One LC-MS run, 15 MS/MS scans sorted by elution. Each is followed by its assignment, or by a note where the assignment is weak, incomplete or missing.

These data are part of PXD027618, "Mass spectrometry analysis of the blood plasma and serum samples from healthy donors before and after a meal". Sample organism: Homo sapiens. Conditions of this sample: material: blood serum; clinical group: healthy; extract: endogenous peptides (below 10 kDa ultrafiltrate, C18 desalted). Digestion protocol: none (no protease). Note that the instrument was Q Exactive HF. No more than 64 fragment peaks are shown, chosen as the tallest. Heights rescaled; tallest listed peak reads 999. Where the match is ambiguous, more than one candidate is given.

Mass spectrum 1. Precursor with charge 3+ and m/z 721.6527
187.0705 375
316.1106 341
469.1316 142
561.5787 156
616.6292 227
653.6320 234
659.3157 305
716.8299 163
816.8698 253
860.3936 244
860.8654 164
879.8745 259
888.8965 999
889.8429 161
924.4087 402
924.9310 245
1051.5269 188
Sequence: ADEAGSEADHEGTHSTKRGHA
How sure: 90%
Other candidates: -
Elemental formula: C85H131N31O36 | Error: -0.5 ppm | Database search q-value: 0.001 | Protein match: Fibrinogen alpha chain (FGA, P02671) | Organism: Homo sapiens | Precursor neutral mass: 2161.936 Da | Order taken from the database: A1-D2, E7-A8, H10-E11, G12-A21
Marked peaks:
- y10, 1051.5269
- y12^2+, 659.3157
- y13^2+, 716.8299
- y15^2+, 816.8698
- y16^2+, 860.3936
- y17^2+, 888.8965
- y18^2+, 924.4087
- b2, 187.0705
- b3, 316.1106

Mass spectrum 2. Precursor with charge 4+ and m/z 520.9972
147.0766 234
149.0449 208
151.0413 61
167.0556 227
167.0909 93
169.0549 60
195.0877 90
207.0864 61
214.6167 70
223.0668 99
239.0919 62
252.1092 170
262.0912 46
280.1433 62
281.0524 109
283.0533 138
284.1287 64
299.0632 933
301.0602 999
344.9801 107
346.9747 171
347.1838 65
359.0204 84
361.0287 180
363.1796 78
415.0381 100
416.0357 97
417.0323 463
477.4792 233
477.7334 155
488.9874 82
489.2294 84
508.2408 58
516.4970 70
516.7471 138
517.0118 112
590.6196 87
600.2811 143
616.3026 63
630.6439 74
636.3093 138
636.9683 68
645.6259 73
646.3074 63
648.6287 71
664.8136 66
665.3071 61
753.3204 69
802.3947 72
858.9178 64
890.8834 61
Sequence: HNLGHGHKHERDQGHGHQ
How sure: 90%
Other candidates: -
Elemental formula: C85H125N37O26 | Error: +0.0 ppm | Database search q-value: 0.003 | Protein match: Kininogen-1 (KNG1, P01042) | Organism: Homo sapiens | Precursor neutral mass: 2079.960 Da | Order taken from the database: L3-H5, K8-G14, H15-H17
Marked peaks:
- y1, 147.0766
- y11^2+, 664.8136
- y12^3+, 489.2294
- y13^3+, 508.2408
- y17^3+, 648.6287
- b2, 252.1092
- b5^2+, 280.1433
- b6, 616.3026
- b14^2+, 802.3947
- b17^3+, 645.6259
- b3-H2O, 347.1838
- precursor-H2O^4+, 516.4970
- precursor-NH3^4+, 516.7471

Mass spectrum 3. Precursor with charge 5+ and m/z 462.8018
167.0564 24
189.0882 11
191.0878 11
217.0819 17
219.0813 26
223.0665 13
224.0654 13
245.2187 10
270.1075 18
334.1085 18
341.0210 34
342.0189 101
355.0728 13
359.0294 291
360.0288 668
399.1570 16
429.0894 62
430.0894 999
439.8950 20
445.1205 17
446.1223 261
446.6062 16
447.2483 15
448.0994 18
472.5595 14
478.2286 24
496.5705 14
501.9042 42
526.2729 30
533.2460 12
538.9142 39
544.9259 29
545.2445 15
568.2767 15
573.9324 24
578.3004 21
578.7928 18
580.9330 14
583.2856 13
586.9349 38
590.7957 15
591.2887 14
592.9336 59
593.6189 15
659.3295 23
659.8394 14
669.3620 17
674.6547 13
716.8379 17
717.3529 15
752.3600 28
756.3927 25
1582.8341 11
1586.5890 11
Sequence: M(+15.99)ADEAGSEADHEGTHSTKRGHA
How sure: 90%
Other candidates: -
Elemental formula: C90H140N32O38S | Error: -0.0 ppm | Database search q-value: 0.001 | Protein match: Fibrinogen alpha chain (FGA, P02671) | Organism: Homo sapiens | Precursor neutral mass: 2308.973 Da | Order taken from the database: M1-A2, E4-A5, G13-A22
Marked peaks:
- y10^2+, 526.2729
- y11^2+, 590.7957
- y12^2+, 659.3295
- y13^2+, 716.8379
- y13^3+, 478.2286
- y14^2+, 752.3600
- y14^3+, 501.9042
- y15^3+, 544.9259
- y16^3+, 573.9324
- y17^3+, 592.9336
- b2, 219.0813
- b3, 334.1085
- b3-CH4SO, 270.1075
- a2, 191.0878

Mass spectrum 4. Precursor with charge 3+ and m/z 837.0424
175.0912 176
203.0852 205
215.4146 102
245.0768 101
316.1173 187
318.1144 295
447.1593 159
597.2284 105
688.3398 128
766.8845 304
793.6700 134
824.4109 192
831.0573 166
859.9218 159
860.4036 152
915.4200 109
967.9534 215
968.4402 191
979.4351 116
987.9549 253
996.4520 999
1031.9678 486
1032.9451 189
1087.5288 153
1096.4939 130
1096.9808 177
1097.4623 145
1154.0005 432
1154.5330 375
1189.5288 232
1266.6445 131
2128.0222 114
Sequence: MADEAGSEADHEGTHSTKRGHAKS
How sure: 90%
Other candidates: -
Elemental formula: C99H157N35O40S | Error: +0.2 ppm | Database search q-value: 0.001 | Protein match: Fibrinogen alpha chain (FGA, P02671) | Organism: Homo sapiens | Precursor neutral mass: 2508.105 Da | Order taken from the database: S7-E8, H11-E12, G13-S24
Marked peaks:
- y12, 1266.6445
- y14^2+, 766.8845
- y15^2+, 824.4109
- y16^2+, 859.9218
- y18^2+, 967.9534
- y19^2+, 996.4520
- y20^2+, 1031.9678
- y21^2+, 1096.4939
- y22^2+, 1154.0005
- y23^2+, 1189.5288
- b2, 203.0852
- b3, 318.1144
- b4, 447.1593
- y17-H2O^2+, 915.4200
- y19-NH3^2+, 987.9549
- a2, 175.0912
- int DE, 245.0768

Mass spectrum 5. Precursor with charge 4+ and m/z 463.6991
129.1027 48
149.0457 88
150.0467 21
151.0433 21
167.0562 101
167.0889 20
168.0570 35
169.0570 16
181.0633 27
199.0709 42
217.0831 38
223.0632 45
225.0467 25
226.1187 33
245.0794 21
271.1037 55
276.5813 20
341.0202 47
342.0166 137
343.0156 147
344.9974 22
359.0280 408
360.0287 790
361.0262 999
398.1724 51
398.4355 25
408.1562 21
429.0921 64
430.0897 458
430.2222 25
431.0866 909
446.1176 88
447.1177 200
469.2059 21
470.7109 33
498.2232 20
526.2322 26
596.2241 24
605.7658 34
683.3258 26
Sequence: EDPQGDAAQKTDTSHHD
How sure: 90%
Other candidates: -
Elemental formula: C73H110N24O33 | Error: +0.3 ppm | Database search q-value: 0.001 | Protein match: Alpha-1-antitrypsin (SERPINA1, P01009) | Organism: Homo sapiens | Precursor neutral mass: 1850.767 Da | Order taken from the database: E1-D2, P3-D6, A7-Q9, K10-S14, H16-D17
Marked peaks:
- y2, 271.1037
- y3, 408.1562
- y8^2+, 470.7109
- y11^2+, 605.7658
- b2, 245.0794
- y9-NH3^2+, 526.2322
- a2, 217.0831

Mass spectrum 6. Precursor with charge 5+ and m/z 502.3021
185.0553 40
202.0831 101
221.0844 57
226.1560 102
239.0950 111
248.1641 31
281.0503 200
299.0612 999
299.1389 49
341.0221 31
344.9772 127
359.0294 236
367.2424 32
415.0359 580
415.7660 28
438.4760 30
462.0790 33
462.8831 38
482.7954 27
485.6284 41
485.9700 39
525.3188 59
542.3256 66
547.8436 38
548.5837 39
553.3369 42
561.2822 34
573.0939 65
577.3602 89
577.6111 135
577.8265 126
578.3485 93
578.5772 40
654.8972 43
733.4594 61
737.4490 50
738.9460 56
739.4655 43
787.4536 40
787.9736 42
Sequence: SNPPKPKGKPPAPKPASPKKNIKT
How sure: 90%
Other candidates: -
Elemental formula: C114H195N33O30 | Error: -0.3 ppm | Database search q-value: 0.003 | Protein match: Secreted frizzled-related protein 4 (SFRP4, Q6FHJ7) | Organism: Homo sapiens | Precursor neutral mass: 2506.474 Da | Order taken from the database: S1-N2, P4-K9, P11-A12, P13-K14, P15-I22, K23-T24
Marked peaks:
- y2, 248.1641
- y10^2+, 542.3256
- y12^2+, 654.8972
- y14^2+, 738.9460
- y15^3+, 525.3188
- b2, 202.0831
- b3, 299.1389
- b2-NH3, 185.0553
- b16-H2O^2+, 787.9736

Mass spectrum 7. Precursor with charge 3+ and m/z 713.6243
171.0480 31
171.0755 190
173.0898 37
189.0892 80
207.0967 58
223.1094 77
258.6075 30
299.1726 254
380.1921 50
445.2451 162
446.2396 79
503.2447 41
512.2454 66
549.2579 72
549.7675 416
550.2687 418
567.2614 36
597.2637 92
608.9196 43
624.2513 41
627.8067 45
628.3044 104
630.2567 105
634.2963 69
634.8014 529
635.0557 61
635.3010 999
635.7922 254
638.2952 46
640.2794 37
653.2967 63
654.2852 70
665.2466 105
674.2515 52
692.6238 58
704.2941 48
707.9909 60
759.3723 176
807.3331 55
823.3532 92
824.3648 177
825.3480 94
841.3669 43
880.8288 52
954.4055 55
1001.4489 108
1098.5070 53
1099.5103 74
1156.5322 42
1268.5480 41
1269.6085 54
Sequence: SYKM(+15.99)ADEAGSEADHEGTHST
How sure: 90%
Other candidates: -
Elemental formula: C85H127N25O38S | Error: +0.8 ppm | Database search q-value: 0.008 | Protein match: Fibrinogen alpha chain (FGA, P02671) | Organism: Homo sapiens | Precursor neutral mass: 2137.851 Da | Order taken from the database: S1-K3, D6-E11, A12-G16, T17-H18, S19-T20
Marked peaks:
- y2, 207.0967
- y4^2+, 223.1094
- y9, 954.4055
- y16^2+, 807.3331
- y17^2+, 880.8288
- b5, 597.2637
- y2-H2O, 189.0892

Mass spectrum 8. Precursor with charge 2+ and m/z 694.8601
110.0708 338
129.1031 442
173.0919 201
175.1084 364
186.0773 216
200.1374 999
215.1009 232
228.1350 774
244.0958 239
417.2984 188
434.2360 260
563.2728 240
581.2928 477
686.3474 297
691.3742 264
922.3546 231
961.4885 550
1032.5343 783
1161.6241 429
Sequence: NLEAGNVKETRAS
How sure: 99%
Other candidates: -
Elemental formula: C56H97N19O22 | Error: +0.1 ppm | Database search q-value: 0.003 | Protein match: Fibrillin-1 (FBN1, P35555) | Organism: Homo sapiens | Precursor neutral mass: 1387.706 Da | Order taken from the database: N1-L2, G5-V7, T10-S13
Marked peaks:
- y4, 434.2360
- y5, 563.2728
- y6, 691.3742
- y9, 961.4885
- y10, 1032.5343
- y11^2+, 581.2928
- b2, 228.1350
- a2, 200.1374
- precursor-NH3^2+, 686.3474

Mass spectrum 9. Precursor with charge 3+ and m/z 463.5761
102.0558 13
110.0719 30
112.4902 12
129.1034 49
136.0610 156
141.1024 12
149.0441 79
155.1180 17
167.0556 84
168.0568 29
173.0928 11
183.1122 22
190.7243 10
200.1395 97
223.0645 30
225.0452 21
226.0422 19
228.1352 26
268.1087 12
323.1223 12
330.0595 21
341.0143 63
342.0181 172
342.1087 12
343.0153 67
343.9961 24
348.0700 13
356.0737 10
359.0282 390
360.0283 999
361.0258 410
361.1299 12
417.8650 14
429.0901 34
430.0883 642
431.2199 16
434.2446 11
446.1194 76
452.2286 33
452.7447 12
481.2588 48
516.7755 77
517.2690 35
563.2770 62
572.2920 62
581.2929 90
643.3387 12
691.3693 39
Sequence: NLEAGNVKETRAS
How sure: 90%
Other candidates: -
Elemental formula: C56H97N19O22 | Error: +0.7 ppm | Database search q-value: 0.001 | Protein match: Fibrillin-1 (FBN1, P35555) | Organism: Homo sapiens | Precursor neutral mass: 1387.706 Da | Order taken from the database: N1-L2, N6-V7, E9-S13
Marked peaks:
- y5, 563.2770
- y6, 691.3693
- y8^2+, 452.7447
- y9^2+, 481.2588
- y10^2+, 516.7755
- y11^2+, 581.2929
- b2, 228.1352
- y11-H2O^2+, 572.2920
- a2, 200.1395
- imm. E, 102.0558

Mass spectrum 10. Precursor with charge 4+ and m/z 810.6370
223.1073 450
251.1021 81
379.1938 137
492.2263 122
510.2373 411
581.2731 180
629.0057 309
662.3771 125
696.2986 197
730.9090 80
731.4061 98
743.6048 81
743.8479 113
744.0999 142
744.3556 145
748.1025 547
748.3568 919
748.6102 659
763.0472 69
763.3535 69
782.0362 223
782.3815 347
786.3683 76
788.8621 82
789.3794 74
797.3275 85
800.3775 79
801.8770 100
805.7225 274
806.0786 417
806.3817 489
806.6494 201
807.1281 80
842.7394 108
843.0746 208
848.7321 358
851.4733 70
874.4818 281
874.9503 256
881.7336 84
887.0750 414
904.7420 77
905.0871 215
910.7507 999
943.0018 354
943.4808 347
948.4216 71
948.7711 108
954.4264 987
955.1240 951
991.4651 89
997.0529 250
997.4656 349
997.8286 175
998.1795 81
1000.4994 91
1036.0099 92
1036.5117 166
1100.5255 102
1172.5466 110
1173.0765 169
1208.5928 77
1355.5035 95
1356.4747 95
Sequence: no confident match
Precursor neutral mass: 3238.519 Da

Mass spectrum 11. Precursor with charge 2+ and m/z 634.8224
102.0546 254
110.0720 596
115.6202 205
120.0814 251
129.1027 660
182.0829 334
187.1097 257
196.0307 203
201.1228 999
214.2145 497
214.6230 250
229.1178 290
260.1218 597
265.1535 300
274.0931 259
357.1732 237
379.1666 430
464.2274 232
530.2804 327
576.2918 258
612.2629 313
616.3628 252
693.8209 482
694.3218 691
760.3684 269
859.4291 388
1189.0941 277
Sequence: no reliable match
Precursor neutral mass: 1267.630 Da

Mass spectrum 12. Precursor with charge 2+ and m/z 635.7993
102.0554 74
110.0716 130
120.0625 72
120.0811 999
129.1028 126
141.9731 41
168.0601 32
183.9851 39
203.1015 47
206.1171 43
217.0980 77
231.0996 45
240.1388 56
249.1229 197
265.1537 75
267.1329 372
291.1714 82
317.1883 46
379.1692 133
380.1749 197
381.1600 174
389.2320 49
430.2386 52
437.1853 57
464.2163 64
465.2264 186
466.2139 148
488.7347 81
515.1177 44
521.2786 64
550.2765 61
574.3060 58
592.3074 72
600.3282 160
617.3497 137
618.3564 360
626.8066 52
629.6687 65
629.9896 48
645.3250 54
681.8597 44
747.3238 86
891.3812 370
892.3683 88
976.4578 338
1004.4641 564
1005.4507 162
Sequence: TESRGSESGIFT
How sure: 85%
Other candidates: -
Elemental formula: C52H83N15O22 | Error: +0.3 ppm | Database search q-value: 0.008 | Protein match: Fibrinogen alpha chain (FGA, P02671) | Organism: Homo sapiens | Precursor neutral mass: 1269.584 Da | Order taken from the database: T1-E2, S3-E7, S8-G9, F11-T12
Marked peaks:
- y2, 267.1329
- b2, 231.0996
- b7, 747.3238
- b9, 891.3812
- b10, 1004.4641
- y1-H2O, 102.0554
- y2-H2O, 249.1229
- b9-H2O^2+, 437.1853
- a2, 203.1015
- imm. F, 120.0811

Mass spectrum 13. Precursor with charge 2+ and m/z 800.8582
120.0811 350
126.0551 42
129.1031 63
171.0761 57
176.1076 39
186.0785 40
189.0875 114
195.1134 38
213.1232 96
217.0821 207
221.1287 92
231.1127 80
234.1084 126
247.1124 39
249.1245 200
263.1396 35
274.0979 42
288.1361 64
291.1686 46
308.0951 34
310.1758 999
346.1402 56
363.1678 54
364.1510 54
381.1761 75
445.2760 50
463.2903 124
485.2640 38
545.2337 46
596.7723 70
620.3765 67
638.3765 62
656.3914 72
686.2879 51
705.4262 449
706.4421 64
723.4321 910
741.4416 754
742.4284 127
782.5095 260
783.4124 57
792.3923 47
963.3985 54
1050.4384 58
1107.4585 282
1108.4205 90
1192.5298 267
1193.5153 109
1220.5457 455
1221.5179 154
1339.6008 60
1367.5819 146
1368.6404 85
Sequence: SETESRGSESGIFTN
How sure: 90%
Other candidates: -
Elemental formula: C64H101N19O29 | Error: +0.4 ppm | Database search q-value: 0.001 | Protein match: Fibrinogen alpha chain (FGA, P02671) | Organism: Homo sapiens | Precursor neutral mass: 1599.702 Da | Order taken from the database: S1-E2, T3-E9, T14-N15
Marked peaks:
- y2, 234.1084
- y3, 381.1761
- b2, 217.0821
- b9, 963.3985
- b10, 1050.4384
- b11, 1107.4585
- b12, 1220.5457
- b13, 1367.5819
- y3-H2O, 363.1678
- y3-NH3, 364.1510
- b11-H2O^2+, 545.2337
- a2, 189.0875
- imm. F, 120.0811

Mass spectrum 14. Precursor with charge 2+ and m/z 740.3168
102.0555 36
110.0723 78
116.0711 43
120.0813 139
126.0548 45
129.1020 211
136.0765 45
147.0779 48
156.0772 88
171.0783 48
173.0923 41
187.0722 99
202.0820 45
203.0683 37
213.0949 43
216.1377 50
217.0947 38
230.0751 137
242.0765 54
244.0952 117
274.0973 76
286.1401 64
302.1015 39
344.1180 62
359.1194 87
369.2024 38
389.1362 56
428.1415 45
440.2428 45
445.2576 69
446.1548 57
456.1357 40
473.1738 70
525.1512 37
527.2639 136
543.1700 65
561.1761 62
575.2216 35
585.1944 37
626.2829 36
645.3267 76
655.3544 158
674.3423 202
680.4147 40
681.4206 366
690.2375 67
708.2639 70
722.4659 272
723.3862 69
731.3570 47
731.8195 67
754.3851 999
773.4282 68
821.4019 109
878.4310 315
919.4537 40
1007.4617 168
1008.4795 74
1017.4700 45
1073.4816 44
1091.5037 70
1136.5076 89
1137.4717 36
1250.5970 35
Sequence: NDNEEGFFSARGH
How sure: 99%
Other candidates: -
Elemental formula: C62H86N20O23 | Error: +1.1 ppm | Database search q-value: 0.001 | Protein match: Fibrinogen beta chain (FGB, P02675) | Organism: Homo sapiens | Precursor neutral mass: 1478.619 Da | Order taken from the database: N1-D2
Marked peaks:
- y1, 156.0772
- y2, 213.0949
- y3, 369.2024
- y4, 440.2428
- y5, 527.2639
- y6, 674.3423
- y7, 821.4019
- y8, 878.4310
- y9, 1007.4617
- y10, 1136.5076
- b2, 230.0751
- b3, 344.1180
- b4-NH3, 456.1357
- a2, 202.0820
- int DNE, 359.1194
- imm. E, 102.0555
- imm. H, 110.0723
- imm. F, 120.0813

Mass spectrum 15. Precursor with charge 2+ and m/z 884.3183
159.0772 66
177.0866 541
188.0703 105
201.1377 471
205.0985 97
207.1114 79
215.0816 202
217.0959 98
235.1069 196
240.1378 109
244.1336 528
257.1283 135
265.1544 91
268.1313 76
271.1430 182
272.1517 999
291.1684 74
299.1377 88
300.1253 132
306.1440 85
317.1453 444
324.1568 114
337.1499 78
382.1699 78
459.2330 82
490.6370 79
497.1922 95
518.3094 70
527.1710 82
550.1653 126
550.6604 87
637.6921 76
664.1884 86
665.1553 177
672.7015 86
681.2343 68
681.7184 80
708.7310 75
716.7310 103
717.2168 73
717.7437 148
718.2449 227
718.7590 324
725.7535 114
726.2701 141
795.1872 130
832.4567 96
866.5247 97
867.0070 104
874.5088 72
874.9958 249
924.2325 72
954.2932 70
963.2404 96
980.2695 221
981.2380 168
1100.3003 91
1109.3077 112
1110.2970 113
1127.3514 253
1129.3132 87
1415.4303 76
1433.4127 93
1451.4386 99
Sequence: unidentified
Precursor neutral mass: 1766.622 Da